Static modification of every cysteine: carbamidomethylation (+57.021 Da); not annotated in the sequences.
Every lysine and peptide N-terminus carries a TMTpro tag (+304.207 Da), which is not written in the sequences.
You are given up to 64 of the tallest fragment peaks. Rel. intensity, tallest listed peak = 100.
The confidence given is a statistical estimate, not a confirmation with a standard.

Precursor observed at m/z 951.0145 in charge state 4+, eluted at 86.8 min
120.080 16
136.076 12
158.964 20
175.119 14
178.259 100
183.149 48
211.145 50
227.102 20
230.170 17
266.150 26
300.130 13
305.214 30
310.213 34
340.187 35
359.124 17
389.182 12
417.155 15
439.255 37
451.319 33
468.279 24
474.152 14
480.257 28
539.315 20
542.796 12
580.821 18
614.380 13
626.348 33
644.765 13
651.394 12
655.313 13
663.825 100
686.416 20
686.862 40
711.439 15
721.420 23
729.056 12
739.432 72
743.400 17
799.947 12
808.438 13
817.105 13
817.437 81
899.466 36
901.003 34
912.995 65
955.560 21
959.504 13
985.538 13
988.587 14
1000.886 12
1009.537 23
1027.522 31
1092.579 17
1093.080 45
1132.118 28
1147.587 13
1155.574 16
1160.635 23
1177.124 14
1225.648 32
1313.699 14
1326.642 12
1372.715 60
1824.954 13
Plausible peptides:
  YASICQQNGIVPIVEPEILPDGDH(ox)DLKR (likely)
Precursor neutral mass: 3800.029 Da
Identified fragments: 136.076 is imm(Y) | 175.119 is y1+ | 300.130 is QNG internal | 305.214 is tag ion | 310.213 is IVP internal | 340.187 is PEI internal | 417.155 is CQQ internal | 439.255 is PIVE internal | 468.279 is b1+ | 539.315 is b2+ | 580.821 is y7++ | 626.348 is b3+ | 686.862 is y9++ | 711.439 is a4+ | 721.420 is b4-H2O+ | 739.432 is b4+ | 743.400 is y10++ | 799.947 is y11++ | 899.466 is b5+ | 912.995 is y13++ | 988.587 is y5+ | 1027.522 is b6+ | 1132.118 is y17++ | 1155.574 is b7+ | 1160.635 is y7+ | 1326.642 is b9+ | 1372.715 is y9+

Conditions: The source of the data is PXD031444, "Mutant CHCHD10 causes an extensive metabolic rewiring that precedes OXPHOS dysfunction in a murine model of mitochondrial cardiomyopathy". Organism(s): Mus musculus. Sample conditions: material: heart. The proteins underwent trypsin digestion. Spectra from Orbitrap Fusion Lumos, fragmentation method HCD.